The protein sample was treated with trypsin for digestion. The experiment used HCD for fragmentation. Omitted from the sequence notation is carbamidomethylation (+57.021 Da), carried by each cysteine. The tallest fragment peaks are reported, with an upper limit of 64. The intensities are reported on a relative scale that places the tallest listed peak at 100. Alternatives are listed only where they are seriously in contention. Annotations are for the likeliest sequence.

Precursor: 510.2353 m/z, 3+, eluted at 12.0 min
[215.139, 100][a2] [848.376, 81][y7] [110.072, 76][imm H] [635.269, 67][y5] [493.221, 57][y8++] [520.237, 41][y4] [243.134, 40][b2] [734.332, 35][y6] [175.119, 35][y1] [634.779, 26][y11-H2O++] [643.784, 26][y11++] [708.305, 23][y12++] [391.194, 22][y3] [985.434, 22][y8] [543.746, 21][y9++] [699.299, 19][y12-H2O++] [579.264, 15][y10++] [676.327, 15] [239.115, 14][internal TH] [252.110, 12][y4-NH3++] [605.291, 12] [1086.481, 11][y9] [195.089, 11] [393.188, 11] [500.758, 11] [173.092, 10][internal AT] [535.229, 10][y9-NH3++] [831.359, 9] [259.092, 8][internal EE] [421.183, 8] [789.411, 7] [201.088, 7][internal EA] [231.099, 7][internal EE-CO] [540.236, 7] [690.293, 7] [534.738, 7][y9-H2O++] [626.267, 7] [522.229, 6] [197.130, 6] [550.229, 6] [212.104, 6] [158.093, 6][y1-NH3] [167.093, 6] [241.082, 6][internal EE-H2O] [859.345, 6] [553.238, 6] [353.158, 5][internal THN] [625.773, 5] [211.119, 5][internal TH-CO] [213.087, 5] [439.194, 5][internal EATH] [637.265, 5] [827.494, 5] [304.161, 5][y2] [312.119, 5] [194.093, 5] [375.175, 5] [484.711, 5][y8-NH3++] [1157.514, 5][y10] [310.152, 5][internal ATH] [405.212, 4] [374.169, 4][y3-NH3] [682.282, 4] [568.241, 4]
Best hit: LEEATHNVDESER - very strong
Molecular formula: C61H97N19O27 | Theoretical neutral mass: 1527.6801 Da | Explained intensity: 81% | Bond coverage: 12 of 12 | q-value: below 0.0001 | Residues the ladder does not order: none
Probable second peptide in the scan: QTIAAETER (2+, m/z 509.76): y3 405.21, y5 605.29, y6 676.33, y7 789.41